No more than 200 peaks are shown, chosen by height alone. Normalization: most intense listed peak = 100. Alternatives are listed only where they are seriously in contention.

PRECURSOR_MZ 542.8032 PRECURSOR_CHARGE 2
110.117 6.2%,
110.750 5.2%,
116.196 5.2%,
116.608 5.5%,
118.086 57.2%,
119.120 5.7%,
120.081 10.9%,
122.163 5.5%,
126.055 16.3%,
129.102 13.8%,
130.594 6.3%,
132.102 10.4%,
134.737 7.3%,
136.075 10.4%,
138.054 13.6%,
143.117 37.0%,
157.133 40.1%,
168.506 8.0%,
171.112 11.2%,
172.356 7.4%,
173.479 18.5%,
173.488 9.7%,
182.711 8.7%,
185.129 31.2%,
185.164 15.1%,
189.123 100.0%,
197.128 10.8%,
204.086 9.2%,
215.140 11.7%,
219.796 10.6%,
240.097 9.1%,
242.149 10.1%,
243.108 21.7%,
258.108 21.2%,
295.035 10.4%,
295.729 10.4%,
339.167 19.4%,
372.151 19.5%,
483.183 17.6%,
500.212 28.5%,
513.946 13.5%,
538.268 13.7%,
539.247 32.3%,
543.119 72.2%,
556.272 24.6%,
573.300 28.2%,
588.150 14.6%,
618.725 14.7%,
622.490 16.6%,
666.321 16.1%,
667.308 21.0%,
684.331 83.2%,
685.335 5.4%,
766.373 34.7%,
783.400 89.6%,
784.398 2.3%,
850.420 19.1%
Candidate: ALNQEQVIAV (prob. 99%)
Modified residues: none
Molecular formula: C47H81N13O16
Monoisotopic mass: 1083.5924 Da
Matched intensity: 55%
Bond coverage: 6 of 9
Organism: Homo sapiens
Order taken from the database: A1-L2, N3-E5
Ion assignments:
118.086	y1
157.133	a2
171.112	y2-H2O
185.129	b2
189.123	y2
240.097	QE-H2O internal
243.108	NQ internal
258.108	QE internal
372.151	NQE internal
500.212	NQEQ internal
539.247	b5-NH3
556.272	b5
666.321	b6-H2O
667.308	b6-NH3
684.331	b6
685.335	b6 isotope
766.373	b7-NH3
783.400	b7
784.398	b7 isotope

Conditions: In terms of species, the sample is from Homo sapiens. The sample: run type: fraction series; strain: SK-N-MC expressing HLA-A*02:01; material: cells; health: Ewing sarcoma; treatment: untreated; extract: HLA class I peptides (bb7.2 immunoprecipitation); fraction: 7. Protease: none. Acquired on Orbitrap Fusion.